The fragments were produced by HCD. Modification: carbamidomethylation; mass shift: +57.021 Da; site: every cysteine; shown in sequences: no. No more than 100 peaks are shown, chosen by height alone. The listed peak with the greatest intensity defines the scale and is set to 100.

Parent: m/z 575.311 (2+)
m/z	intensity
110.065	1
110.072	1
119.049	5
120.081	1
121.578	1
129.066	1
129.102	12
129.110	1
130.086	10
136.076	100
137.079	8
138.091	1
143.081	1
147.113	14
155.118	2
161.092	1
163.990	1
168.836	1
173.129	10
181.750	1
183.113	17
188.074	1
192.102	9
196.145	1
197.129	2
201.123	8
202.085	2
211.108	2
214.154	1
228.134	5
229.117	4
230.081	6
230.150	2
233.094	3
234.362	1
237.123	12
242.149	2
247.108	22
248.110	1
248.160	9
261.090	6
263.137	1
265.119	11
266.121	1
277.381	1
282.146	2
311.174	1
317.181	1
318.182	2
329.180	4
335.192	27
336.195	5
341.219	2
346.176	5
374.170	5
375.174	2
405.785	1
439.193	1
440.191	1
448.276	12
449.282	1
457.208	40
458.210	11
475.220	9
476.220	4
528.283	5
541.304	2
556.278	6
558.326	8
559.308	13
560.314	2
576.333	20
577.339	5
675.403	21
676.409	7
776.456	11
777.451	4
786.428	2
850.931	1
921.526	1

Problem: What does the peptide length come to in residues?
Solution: A total of 10 residues.

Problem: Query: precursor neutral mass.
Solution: (m/z − 1.00728) × 2 = 1148.607 Da.

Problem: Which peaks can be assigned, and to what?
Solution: 136.076 (Imm-Y), 457.208 (b4-H2O), 335.192 (y3), 247.108 (int(YT-H2O)), 675.403 (y6), 183.113 (a2), 147.113 (y1), 559.308 (y5-NH3), 129.102 (y1-H2O), 237.123 (int(YT-CO)), 448.276 (y4), 265.119 (int(YT)), 776.456 (y7), 458.210 (b4-H2O isotope), 173.129 (int(TV-CO)), 130.086 (y1-NH3), 248.160 (y2), 475.220 (b4), 201.123 (int(TV)), 558.326 (y5-H2O), 137.079 (Imm-Y isotope), 676.409 (y6 isotope), 556.278 (b5-H2O), 374.170 (b3), 228.134 (int(VQ)), 346.176 (a3), 336.195 (y3 isotope), 329.180 (int(TVQ)), 476.220 (b4 isotope), 230.150 (y2-H2O), 560.314 (y5-NH3 isotope), 211.108 (b2), 242.149 (int(QI)), 341.219 (int(VQI)), 375.174 (b3 isotope), 449.282 (y4 isotope), 248.110 (int(YT-H2O) isotope), 214.154 (int(QI-CO)), 317.181 (y3-H2O), 263.137 (int(VY)), 266.121 (int(YT) isotope)

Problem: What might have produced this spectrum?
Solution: {"[Gln->pyro-Glu]-QVYTVQISTK": 0.99}

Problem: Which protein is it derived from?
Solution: Tissue factor (F3, P13726), residues 64 to 73.

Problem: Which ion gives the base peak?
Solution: The m/z 136.076 peak is Imm-Y, meaning the immonium ion of tyrosine.